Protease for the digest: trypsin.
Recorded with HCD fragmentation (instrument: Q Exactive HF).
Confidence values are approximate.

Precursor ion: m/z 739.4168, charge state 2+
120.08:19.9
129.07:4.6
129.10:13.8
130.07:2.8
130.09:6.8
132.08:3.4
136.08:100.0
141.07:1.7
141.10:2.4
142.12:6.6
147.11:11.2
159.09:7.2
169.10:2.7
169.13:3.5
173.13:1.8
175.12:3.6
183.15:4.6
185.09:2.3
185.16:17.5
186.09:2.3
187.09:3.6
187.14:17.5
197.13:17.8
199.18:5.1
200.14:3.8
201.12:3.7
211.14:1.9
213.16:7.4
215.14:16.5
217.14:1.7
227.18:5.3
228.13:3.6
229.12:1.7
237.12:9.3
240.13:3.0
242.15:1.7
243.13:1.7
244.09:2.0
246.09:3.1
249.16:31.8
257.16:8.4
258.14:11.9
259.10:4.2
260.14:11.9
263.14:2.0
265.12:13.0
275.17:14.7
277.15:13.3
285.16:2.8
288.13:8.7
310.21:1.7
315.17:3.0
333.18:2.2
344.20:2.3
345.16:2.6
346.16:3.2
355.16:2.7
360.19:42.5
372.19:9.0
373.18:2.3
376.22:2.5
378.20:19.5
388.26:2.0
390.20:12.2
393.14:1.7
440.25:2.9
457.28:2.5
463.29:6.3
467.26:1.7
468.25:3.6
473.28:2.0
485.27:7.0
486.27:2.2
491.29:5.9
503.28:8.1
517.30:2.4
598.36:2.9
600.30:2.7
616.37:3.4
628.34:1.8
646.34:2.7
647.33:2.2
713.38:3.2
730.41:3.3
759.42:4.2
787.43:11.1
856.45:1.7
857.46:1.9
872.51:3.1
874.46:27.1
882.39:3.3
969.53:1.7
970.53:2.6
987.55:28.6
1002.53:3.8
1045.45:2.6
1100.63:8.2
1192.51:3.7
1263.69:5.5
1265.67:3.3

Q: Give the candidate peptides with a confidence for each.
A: {"ITYILSGNLLDQK": 0.99}

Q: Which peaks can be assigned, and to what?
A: 129.10 = y1-18, 130.09 = y1-17, 136.08 = immonium Y, 147.11 = y1, 173.13 = internal LS-28, 187.14 = a2, 197.13 = b2-18, 199.18 = internal IL-28, 200.14 = internal NL-28, 201.12 = internal LS, 215.14 = b2, 227.18 = internal IL, 228.13 = internal NL, 229.12 = internal LD, 237.12 = internal TY-28, 244.09 = internal DQ, 249.16 = internal YI-28, 257.16 = y2-18, 258.14 = y2-17, 259.10 = internal SGN, 265.12 = internal TY, 275.17 = y2, 277.15 = internal YI, 285.16 = internal GNL, 360.19 = b3-18, 372.19 = y3-18, 378.20 = b3, 390.20 = y3, 473.28 = b4-18, 485.27 = y4-18, 503.28 = y4, 598.36 = y5-18, 616.37 = y5, 713.38 = y6-17, 730.41 = y6, 787.43 = y7, 856.45 = y8-18, 874.46 = y8, 969.53 = y9-18, 970.53 = y9-17, 987.55 = y9, 1100.63 = y10, 1263.69 = y11
Likely also present: VLNDYLLEEIQK [z=2] - 213.16 = b2, 388.26 = y3, 517.30 = y4, 646.34 = y5, 759.42 = y6, 872.51 = y7